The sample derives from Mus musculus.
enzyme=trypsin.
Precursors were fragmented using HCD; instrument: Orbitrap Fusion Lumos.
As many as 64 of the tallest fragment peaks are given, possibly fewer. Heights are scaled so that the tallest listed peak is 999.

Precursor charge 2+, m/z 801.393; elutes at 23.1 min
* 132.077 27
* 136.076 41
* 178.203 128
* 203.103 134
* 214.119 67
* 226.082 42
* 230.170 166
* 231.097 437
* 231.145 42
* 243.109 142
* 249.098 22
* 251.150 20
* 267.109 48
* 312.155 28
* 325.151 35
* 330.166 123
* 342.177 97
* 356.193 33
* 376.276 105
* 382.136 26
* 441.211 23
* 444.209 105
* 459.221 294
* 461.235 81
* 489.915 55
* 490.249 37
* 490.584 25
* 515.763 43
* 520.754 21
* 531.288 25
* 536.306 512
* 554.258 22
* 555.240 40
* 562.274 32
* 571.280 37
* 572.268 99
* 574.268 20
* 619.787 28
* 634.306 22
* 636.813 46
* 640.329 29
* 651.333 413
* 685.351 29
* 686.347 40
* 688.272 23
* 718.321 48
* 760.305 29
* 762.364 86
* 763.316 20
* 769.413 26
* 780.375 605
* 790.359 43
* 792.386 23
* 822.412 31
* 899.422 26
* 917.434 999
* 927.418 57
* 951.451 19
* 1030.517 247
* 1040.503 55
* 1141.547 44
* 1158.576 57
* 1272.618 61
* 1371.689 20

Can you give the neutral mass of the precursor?
Neutral mass: 1600.771 Da; formula: (m/z − 1.00728) × 2.

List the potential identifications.
TEVNQIHEDC[Carbamidomethyl]K[TMT6plex]
Match probability: 0.99

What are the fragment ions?
376.276 → y1
536.306 → y2
651.333 → y3
780.375 → y4
917.434 → y5
459.221 → y5^2
1030.517 → y6
515.763 → y6^2
1158.576 → y7
1272.618 → y8
636.813 → y8^2
1371.689 → y9
686.347 → y9^2
231.097 → b2
330.166 → b3
444.209 → b4
572.268 → b5
685.351 → b6
822.412 → b7
951.451 → b8
634.306 → y3-NH3
762.364 → y4-H2O
899.422 → y5-H2O
1141.547 → y7-NH3
571.280 → y7-NH3^2
312.155 → b3-H2O
554.258 → b5-H2O
555.240 → b5-NH3
203.103 → a2
792.386 → p-H2O^2
214.119 → int(VN)
243.109 → int(NQ)
249.098 → int(HE-H2O)
251.150 → int(IH)
267.109 → int(HE)
342.177 → int(VNQ)
356.193 → int(NQI)
382.136 → int(HED)
230.170 → intact tag